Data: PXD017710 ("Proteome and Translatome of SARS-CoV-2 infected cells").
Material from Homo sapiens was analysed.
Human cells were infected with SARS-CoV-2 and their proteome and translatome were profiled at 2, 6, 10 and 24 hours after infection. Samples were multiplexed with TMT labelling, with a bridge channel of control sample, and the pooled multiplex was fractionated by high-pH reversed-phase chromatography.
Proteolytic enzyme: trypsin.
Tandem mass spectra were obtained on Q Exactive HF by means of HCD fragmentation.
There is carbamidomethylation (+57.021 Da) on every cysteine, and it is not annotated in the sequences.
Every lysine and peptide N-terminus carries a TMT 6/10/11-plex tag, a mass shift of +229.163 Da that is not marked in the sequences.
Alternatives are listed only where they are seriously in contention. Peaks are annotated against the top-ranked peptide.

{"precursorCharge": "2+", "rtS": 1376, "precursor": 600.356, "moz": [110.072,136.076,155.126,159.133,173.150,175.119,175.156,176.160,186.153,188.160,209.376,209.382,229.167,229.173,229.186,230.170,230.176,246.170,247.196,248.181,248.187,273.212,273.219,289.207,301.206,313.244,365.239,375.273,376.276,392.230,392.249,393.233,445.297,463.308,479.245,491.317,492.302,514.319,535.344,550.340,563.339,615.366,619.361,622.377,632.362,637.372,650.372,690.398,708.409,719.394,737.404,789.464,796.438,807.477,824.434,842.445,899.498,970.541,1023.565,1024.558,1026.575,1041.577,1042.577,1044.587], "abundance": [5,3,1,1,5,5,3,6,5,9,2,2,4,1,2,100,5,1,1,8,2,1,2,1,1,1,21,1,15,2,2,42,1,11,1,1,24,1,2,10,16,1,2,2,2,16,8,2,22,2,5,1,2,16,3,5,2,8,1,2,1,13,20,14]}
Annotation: 376.276 is y(1), 463.308 is y(2), 550.340 is y(3), 637.372 is y(4), 708.409 is y(5), 807.477 is y(6), 393.233 is b(1), 492.302 is b(2), 563.339 is b(3), 650.372 is b(4), 737.404 is b(5), 824.434 is b(6), 445.297 is y(2)-H2O, 619.361 is y(4)-H2O, 690.398 is y(5)-H2O, 789.464 is y(6)-H2O, 632.362 is b(4)-H2O, 719.394 is b(5)-H2O, 365.239 is a(1), 535.344 is a(3), 622.377 is a(4), 796.438 is a(6), 136.076 is Y immonium, 230.170 is cleaved tag
Candidate peptides:
1. YVASSSK [almost certain]
Elemental formula: C48[13C]8H92N10[15N]2O16 | Theoretical neutral mass: 1198.6963 Da | Backbone bonds with an ion: 6 of 6 | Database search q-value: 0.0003 | Taxon: Homo sapiens | Observed mass: 1198.697 Da